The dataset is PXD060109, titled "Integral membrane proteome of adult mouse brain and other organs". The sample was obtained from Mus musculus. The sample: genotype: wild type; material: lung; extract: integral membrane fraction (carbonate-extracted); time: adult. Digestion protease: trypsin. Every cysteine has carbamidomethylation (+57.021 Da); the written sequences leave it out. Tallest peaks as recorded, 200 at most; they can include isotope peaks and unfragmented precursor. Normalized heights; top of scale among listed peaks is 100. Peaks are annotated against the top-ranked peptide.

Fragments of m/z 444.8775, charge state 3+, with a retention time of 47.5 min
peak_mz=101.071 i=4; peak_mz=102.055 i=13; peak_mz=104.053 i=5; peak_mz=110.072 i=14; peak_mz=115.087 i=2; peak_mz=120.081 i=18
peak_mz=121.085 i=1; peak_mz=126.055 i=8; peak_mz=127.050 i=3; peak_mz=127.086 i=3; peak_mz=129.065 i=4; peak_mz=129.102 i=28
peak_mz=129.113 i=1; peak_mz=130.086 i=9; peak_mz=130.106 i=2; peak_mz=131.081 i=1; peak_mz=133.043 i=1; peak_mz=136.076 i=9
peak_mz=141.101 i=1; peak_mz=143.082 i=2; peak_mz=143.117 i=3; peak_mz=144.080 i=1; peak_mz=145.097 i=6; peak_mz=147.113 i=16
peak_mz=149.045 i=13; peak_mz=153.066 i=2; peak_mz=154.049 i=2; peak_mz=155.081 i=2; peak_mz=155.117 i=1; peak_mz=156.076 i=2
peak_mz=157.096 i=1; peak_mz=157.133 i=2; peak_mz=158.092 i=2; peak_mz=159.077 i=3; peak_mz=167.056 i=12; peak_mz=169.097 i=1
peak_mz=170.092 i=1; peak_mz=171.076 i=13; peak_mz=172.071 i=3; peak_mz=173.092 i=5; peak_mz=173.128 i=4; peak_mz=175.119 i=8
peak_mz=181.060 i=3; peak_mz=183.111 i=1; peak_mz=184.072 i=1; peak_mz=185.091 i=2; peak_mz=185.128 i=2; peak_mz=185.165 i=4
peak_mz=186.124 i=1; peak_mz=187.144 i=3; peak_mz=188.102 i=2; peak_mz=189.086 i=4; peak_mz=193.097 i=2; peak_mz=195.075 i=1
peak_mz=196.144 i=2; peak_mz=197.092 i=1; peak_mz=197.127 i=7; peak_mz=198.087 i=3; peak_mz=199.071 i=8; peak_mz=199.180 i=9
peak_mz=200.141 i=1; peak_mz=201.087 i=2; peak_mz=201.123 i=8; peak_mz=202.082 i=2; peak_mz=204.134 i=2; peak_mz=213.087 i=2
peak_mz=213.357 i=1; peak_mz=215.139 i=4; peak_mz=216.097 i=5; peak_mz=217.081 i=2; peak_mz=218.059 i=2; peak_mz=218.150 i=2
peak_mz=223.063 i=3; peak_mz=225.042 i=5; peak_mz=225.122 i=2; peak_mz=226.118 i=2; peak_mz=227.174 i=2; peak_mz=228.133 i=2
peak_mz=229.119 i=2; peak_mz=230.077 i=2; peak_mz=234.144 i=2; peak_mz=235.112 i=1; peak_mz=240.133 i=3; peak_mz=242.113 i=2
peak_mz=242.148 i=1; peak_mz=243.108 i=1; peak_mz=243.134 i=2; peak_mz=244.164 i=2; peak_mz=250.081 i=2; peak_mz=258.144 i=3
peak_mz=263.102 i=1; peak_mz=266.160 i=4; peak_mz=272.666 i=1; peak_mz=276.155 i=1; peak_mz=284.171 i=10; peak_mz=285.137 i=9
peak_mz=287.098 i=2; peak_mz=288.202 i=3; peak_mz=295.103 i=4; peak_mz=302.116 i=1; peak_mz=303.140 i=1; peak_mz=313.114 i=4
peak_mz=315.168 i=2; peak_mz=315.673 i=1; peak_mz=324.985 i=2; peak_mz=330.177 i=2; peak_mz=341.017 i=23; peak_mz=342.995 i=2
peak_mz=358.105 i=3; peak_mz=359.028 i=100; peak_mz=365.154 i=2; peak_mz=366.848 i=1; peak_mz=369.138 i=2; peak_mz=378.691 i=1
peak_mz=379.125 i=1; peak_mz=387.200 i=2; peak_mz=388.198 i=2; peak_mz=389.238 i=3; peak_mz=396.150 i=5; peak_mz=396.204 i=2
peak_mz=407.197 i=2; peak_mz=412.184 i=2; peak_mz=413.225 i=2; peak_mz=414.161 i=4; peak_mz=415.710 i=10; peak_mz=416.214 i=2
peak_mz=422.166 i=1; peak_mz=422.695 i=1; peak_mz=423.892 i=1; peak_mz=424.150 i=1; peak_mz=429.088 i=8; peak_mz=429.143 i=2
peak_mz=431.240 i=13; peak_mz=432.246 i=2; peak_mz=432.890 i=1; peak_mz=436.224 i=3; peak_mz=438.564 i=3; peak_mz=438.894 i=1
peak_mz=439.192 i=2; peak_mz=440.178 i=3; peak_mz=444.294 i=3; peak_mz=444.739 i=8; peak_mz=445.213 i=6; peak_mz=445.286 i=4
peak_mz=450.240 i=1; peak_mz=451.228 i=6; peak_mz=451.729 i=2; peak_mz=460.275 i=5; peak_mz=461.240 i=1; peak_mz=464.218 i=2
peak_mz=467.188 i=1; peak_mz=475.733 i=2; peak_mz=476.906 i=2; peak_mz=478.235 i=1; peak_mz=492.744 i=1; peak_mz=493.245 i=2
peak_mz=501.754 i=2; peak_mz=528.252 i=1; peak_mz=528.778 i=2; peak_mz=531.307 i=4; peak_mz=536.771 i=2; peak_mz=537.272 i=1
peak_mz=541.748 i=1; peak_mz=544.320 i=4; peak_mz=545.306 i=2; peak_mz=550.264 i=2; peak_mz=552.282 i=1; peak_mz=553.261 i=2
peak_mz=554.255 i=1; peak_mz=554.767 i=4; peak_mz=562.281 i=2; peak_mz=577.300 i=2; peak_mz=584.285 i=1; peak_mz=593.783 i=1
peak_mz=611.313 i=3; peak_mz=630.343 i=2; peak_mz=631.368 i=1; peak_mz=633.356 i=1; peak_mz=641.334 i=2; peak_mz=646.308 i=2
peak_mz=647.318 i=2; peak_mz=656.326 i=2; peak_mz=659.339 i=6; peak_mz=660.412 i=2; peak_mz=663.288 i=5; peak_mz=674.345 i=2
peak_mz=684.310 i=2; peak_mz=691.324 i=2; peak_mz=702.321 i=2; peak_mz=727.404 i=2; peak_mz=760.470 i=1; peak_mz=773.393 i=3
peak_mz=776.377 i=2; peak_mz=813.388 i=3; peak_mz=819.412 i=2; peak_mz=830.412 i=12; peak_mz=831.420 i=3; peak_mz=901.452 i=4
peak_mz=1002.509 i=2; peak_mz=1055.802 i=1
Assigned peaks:
m/z 147.113: y1
m/z 284.171: y2
m/z 431.240: y3
m/z 544.320: y4
m/z 272.666: y4^2
m/z 330.177: y5^2
m/z 773.393: y6
m/z 387.200: y6^2
m/z 830.412: y7
m/z 415.710: y7^2
m/z 901.452: y8
m/z 451.228: y8^2
m/z 1002.509: y9
m/z 501.754: y9^2
m/z 217.081: b2
m/z 129.102: y1-H2O
m/z 130.086: y1-NH3
m/z 266.160: y2-H2O
m/z 641.334: y5-H2O
m/z 378.691: y6-NH3^2
m/z 813.388: y7-NH3
m/z 407.197: y7-NH3^2
m/z 492.744: y9-H2O^2
m/z 493.245: y9-NH3^2
m/z 550.264: y10-NH3^2
m/z 593.783: y11-NH3^2
m/z 199.071: b2-H2O
m/z 313.114: b3-H2O
m/z 414.161: b4-H2O
m/z 102.055: a1
m/z 189.086: a2
m/z 243.108: internal-AGN
m/z 287.098: internal-GND
m/z 110.072: immonium H
m/z 120.081: immonium F
m/z 121.085: immonium F 13C
m/z 130.106: y1-H2O 13C
m/z 416.214: y7^2 13C
m/z 432.246: y3 13C
m/z 451.729: y8^2 13C
m/z 831.420: y7 13C
Best hit: ESNTAGNDIFHK, secure
Modifications: none; Elemental formula: C56H85N17O21; Precursor error: +0.1 ppm; Intensity explained: 29%; Cleavages seen: 10 of 11; Source protein: Chloride intracellular channel protein 3 (Clic3, Q9D7P7); Location: 101-112; Protein's organism: Mus musculus; Neutral mass: 1331.611 Da